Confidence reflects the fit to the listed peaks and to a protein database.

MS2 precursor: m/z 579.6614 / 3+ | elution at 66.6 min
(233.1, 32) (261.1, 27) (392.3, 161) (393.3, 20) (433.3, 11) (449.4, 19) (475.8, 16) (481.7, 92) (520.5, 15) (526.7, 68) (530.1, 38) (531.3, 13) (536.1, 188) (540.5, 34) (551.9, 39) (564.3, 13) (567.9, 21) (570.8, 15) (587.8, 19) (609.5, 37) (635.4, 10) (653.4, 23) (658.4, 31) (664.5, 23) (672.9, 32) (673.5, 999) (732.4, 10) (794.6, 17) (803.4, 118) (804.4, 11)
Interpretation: [TMT6plex]-WELSK[TMT6plex]DQPYL (firm, 99%)
Modified residues: a TMT 6/10/11-plex tag on the N-terminus and a TMT 6/10/11-plex tag on K5; Molecular formula: C76[13C]8H127N15[15N]2O22; Theoretical neutral mass: 1735.9551 Da; Precursor error: +4.2 ppm; Intensity explained: 68%; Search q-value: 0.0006; Precursor neutral mass: 1735.962 Da; Order not shown by the fragments: W1-L3, S4-K5, P8-Y9
Peak labels: 392.3 is y(3); 393.3 is y(3) iso1; 540.5 is y(7)++; 551.9 is b(5)++; 609.5 is b(6)++; 635.4 is y(5); 658.4 is b(3); 664.5 is b(7)-H2O++; 673.5 is b(7)++; 803.4 is b(9)++

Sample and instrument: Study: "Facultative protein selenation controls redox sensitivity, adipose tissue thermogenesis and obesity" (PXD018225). The sample analysed here came from Mus musculus. Protease used: trypsin. Mass spectrometer: LTQ Orbitrap Velos. Fragmentation method: CID. MS2 resolution: low (0.5 m/z tolerance).